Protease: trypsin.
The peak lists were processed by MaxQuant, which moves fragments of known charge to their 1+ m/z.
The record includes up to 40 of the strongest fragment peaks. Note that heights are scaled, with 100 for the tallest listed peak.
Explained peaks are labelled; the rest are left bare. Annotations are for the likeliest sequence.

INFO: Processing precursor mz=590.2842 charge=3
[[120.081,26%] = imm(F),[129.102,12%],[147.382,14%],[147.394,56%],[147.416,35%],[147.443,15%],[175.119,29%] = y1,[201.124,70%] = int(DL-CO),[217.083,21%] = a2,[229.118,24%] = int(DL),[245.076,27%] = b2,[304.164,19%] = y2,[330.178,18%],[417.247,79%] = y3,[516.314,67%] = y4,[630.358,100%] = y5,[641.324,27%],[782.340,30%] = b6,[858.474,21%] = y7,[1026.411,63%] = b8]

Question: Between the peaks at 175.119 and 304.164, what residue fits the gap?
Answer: Gap: 129.045 | Match: glutamate (E) | Residue mass: 129.043

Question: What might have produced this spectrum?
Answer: DEKFDFEDLNVLER
Certainty: 0.99
Alternative assignments: none close

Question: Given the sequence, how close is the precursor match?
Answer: With a calculated m/z of 590.2845, the error comes to -0.4 ppm.